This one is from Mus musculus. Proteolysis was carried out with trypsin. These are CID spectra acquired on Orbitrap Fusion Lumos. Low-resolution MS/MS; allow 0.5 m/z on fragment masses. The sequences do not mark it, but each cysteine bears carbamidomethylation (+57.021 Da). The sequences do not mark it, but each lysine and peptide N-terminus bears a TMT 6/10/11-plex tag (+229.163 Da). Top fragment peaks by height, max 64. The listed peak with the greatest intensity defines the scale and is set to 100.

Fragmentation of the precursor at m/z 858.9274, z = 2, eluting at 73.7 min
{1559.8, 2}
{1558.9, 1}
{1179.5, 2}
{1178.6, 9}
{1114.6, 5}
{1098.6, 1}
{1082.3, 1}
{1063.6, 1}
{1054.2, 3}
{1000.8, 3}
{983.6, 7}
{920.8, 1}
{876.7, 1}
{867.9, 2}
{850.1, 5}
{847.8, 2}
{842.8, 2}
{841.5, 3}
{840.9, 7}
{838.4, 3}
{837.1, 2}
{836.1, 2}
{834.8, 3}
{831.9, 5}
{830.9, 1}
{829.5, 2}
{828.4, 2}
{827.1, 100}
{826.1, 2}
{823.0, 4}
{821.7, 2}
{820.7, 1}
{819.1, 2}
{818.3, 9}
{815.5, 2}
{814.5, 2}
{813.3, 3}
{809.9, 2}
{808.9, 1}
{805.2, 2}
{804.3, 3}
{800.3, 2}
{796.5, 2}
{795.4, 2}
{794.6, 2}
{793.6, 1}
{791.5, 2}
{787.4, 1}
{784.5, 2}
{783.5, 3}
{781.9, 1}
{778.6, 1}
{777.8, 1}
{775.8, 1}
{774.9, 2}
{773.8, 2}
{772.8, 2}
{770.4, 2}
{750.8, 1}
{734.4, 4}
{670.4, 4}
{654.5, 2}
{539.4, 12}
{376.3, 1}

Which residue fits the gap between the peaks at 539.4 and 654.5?
The spacing of 115.1 matches aspartate (D), whose residue mass is 115.0.

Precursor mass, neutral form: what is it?
1715.840 Da = 2 × (m/z − 1.00728).

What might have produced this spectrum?
NM[Oxidation]QDTVEDYK, 0.99

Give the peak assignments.
y2+ = 539.4; y3+ = 654.5; y4+ = 783.5; y6+ = 983.6; b4+ = 734.4; b8+ = 1178.6; b5-NH3+ = 818.3; precursor-H2O++ = 850.1; b5-NH3+ iso1 = 819.1; b8+ iso1 = 1179.5

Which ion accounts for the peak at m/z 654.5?
The identity of the m/z 654.5 peak is y3+: the last 3 residues (DYK), charge 1+.

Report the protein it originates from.
Keratin, type II cytoskeletal 6A (Krt6a, P50446), residues 230 to 239; it is shared, with other genes numbering 1.